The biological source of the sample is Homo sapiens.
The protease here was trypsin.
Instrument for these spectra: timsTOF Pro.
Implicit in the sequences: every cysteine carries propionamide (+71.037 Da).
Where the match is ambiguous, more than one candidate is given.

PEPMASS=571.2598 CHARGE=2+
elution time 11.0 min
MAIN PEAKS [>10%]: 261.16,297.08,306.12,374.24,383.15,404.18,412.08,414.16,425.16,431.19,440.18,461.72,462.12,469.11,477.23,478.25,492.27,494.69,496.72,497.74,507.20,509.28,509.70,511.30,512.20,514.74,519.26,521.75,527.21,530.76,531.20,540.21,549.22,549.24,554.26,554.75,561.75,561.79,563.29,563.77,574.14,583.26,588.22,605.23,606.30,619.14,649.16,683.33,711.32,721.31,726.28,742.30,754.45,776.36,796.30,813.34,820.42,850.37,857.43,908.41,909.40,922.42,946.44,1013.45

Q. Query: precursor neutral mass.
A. 1140.505 Da; that is (m/z − 1.00728) times 2.

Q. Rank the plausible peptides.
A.
  GASIAHCPNSN (0.99)

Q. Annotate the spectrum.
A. 383.15 -> int AHC | 414.16 -> y4-NH3 | 431.19 -> y4 | 461.72 -> b9^2+ | 496.72 -> b10-NH3^2+ | 519.26 -> b6-H2O | 588.22 -> y5-NH3 | 605.23 -> y5 | 683.33 -> a7 | 711.32 -> b7 | 742.30 -> y6 | 796.30 -> y7-NH3 | 813.34 -> y7 | 908.41 -> y8-H2O | 909.40 -> y8-NH3 | 922.42 -> b9 | 1013.45 -> y9

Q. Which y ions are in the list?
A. y4, y5, y6, y7 and y9.